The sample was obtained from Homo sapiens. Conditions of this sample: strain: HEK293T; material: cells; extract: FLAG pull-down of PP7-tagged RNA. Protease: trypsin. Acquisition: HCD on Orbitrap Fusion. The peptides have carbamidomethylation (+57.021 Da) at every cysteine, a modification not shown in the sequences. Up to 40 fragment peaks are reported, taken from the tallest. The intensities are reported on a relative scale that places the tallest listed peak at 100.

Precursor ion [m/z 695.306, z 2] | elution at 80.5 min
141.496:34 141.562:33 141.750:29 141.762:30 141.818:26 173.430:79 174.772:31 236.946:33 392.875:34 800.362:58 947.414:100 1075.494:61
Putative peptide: GGAEQFMEETER(+6)
Assignment confidence: highly likely, 90%
Molecular formula: C50[13C]6H86N16O23S | Explained intensity: 40% | Protein: T-complex protein 1 subunit eta (CCT7, Q99832) | Protein positions: 376-387 | Species: Homo sapiens | Stretches of unproven order: G1-E4, M7-R12
Peak identities: 800.362 -> y6; 947.414 -> y7; 1075.494 -> y8